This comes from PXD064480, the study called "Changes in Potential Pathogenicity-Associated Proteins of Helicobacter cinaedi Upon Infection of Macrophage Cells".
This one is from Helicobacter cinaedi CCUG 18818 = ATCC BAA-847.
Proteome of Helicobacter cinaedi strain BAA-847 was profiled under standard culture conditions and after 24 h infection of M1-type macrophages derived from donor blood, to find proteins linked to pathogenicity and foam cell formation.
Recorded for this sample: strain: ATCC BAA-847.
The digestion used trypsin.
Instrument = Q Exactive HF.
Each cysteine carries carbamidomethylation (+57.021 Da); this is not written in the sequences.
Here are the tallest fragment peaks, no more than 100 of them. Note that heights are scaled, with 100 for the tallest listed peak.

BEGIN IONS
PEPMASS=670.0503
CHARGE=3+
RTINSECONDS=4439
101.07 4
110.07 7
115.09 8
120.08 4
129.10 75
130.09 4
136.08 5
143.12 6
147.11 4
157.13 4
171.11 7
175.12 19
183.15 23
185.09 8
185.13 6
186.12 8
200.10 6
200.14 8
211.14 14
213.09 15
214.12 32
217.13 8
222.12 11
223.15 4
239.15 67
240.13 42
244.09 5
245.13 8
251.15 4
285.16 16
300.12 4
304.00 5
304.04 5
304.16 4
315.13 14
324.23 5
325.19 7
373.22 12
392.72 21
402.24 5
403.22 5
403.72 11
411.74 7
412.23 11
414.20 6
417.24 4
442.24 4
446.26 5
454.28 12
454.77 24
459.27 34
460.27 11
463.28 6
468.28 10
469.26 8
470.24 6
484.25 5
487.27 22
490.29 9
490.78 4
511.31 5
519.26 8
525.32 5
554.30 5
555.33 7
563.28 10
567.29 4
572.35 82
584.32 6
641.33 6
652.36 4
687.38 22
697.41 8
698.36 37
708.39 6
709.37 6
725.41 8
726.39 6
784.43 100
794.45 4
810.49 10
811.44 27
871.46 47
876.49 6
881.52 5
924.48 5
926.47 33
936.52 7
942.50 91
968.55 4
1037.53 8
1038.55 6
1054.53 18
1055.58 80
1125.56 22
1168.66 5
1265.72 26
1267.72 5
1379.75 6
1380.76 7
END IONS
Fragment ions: y1 (175.12) | y4 (402.24) | y5 (459.27) | y6 (572.35) | y7 (687.38) | y8 (784.43) | y8++ (392.72) | y9 (871.46) | y10 (942.50) | y11 (1055.58) | y12 (1168.66) | y13 (1265.72) | y17++ (876.49) | y5-NH3 (442.24) | y6-NH3 (555.33) | y10-H2O (924.48) | y11-NH3 (1038.55) | b2-H2O (239.15) | b2-NH3 (240.13) | b6-H2O (725.41) | b6-NH3 (726.39) | b7-H2O++ (411.74) | b7-NH3++ (412.23) | b8-NH3 (936.52) | b8-H2O++ (468.28) | a1 (101.07) | int IG-CO (143.12) | int IA-CO (157.13) | int IG (171.11) | int PI-CO (183.15) | int SP (185.09) | int IA (185.13) | int PI (211.14) | int PD (213.09) | int GGV (214.12) | int PF-CO (217.13) | int PF (245.13) | int GGVA (285.16) | int PII (324.23) | int NPI (325.19) | int KPF (373.22) | int PFKN (487.27) | int PFKNP (584.32) | int PFKNPI (697.41) | F immonium (120.08)
Plausible peptides: {"QKPFKNPIIASPDIGGVAR": "99%"}
Elemental formula: C91H150N26O25; Monoisotopic mass: 2007.1265 Da; Explained intensity: 63%; Species: Helicobacter cinaedi; Neutral mass: 2007.129 Da; Residues the ladder does not order: Q1-K2, P3-N6, G16-A18